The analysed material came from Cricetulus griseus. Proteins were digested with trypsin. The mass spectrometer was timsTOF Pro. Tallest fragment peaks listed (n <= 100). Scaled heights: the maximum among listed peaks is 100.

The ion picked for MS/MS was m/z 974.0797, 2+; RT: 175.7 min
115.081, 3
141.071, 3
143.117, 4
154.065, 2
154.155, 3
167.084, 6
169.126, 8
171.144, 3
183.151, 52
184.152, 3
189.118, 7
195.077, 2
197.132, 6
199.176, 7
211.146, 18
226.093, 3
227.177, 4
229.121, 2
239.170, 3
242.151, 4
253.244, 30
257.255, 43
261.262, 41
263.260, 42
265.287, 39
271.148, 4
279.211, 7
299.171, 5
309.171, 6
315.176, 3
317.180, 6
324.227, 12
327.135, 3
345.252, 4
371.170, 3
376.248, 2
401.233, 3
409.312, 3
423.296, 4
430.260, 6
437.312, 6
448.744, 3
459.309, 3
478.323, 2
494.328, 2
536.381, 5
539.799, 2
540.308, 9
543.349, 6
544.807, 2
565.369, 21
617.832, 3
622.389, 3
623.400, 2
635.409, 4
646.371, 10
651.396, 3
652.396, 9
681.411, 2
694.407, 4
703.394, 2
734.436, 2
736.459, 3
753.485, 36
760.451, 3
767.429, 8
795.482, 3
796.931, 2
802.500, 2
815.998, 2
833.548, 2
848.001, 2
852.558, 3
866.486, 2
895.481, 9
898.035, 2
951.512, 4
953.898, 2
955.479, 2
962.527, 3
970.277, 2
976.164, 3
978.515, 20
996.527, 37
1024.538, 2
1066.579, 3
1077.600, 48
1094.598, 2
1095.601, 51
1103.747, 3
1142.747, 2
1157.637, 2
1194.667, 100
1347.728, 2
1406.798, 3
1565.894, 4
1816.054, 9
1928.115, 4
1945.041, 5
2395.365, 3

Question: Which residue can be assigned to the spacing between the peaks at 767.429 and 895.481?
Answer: Taking the difference yields 128.052, in agreement with glutamine (Q), residue mass 128.059.

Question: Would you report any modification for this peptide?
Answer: Yes. To be listed: a TMTpro tag on the N-terminus.

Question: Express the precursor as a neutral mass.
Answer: The expression (m/z − 1.00728) × 2 evaluates to 1946.145 Da.

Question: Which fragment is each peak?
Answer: 317.180 is y3+; 430.260 is y4+; 543.349 is y5+; 753.485 is y7+; 852.558 is y8+; 376.248 is b1+; 652.396 is b3+; 767.429 is b4+; 895.481 is b5+; 996.527 is b6+; 1095.601 is b7+; 1194.667 is b8+; 1816.054 is b14+; 299.171 is y3-H2O+; 736.459 is y7-NH3+; 978.515 is b6-H2O+; 1077.600 is b7-H2O+; 324.227 is int PIL; 423.296 is int VPIL; 437.312 is int PILL; 565.369 is int PILLQ; 622.389 is int PILLQG

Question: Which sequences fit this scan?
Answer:
1. [+304.2071]-AYLDQTVVPILLQGL - 99%

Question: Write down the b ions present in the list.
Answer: b1, b3, b4, b5, b6, b7, b8 and b14.

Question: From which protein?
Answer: Protein dpy-30 homolog (Dpy30, G3HEW0), residues 55 to 69.

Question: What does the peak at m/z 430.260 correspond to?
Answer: Ion y4+ is the peak at m/z 430.260: the last 4 residues (LQGL), charge 1+.

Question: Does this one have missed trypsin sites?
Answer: No.